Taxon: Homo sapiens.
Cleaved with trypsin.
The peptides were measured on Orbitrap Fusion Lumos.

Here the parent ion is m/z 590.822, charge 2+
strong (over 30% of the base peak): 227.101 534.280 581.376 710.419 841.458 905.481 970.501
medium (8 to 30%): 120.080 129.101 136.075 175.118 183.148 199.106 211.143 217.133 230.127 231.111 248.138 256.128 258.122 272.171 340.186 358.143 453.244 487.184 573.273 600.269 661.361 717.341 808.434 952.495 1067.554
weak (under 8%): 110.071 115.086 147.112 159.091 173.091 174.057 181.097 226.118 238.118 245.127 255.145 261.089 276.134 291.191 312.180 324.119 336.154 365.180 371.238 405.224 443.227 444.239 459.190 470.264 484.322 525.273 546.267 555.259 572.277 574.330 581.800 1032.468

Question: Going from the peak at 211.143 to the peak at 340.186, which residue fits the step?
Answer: That is a gap of 129.043, so it matches glutamate (E) (residue mass 129.043).

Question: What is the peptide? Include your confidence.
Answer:
#1 LPEMEPLVPR: 99%

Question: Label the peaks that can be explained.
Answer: 175.118 -> y(1) | 272.171 -> y(2) | 371.238 -> y(3) | 484.322 -> y(4) | 581.376 -> y(5) | 291.191 -> y(5)++ | 710.419 -> y(6) | 841.458 -> y(7) | 970.501 -> y(8) | 1067.554 -> y(9) | 534.280 -> y(9)++ | 211.143 -> b(2) | 340.186 -> b(3) | 600.269 -> b(5) | 255.145 -> y(2)-NH3 | 952.495 -> y(8)-H2O | 525.273 -> y(9)-H2O++ | 183.148 -> a(2) | 572.277 -> a(5) | 199.106 -> PE-CO internal | 227.101 -> PE internal | 261.089 -> EM internal | 358.143 -> PEM internal | 487.184 -> PEME internal

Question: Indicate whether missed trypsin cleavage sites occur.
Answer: Zero.

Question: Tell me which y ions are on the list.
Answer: y1, y2, y3, y4, y5, y6, y7, y8 and y9.

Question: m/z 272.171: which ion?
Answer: The peak at m/z 272.171 belongs to y(2), i.e. the last 2 residues (PR), charge 1+.

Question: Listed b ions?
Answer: b2, b3 and b5.